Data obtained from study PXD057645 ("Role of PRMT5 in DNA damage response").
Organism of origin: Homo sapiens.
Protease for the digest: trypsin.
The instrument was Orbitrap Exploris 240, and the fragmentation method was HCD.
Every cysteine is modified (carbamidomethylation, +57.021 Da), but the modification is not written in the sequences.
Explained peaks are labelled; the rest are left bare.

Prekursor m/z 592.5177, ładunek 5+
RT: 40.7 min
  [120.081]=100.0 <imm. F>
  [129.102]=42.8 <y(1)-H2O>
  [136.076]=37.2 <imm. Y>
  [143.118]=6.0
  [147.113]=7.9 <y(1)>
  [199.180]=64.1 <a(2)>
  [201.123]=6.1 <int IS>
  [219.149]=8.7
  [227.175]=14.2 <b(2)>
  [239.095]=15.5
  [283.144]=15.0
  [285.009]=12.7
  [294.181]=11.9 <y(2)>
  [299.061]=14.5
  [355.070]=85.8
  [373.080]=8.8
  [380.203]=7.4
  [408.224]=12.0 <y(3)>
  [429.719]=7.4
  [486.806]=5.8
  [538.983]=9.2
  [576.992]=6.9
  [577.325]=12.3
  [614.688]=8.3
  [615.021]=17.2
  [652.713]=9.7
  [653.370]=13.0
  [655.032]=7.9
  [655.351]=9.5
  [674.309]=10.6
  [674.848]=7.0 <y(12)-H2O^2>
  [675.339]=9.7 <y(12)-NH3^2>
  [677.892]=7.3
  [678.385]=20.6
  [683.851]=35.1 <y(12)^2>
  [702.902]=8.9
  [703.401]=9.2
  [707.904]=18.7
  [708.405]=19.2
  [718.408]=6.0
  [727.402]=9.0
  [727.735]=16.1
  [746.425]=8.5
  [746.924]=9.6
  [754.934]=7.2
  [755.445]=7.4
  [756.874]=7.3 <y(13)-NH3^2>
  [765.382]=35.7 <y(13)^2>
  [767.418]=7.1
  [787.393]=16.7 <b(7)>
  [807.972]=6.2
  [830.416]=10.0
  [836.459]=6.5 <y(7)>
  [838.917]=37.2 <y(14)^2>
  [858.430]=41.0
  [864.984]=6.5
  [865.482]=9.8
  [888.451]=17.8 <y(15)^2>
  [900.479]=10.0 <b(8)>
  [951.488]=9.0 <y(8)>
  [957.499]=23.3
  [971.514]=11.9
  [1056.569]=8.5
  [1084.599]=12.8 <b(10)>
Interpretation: IISSDRDLLAVVFYGTEKDKNSVNFK (almost certain)
PTMs: none
Error: +0.8 ppm
Matched intensity: 47%
Bonds covered: 13 of 25
From protein: X-ray repair cross-complementing protein 6 (XRCC6, P12956)
Position in protein: 75-100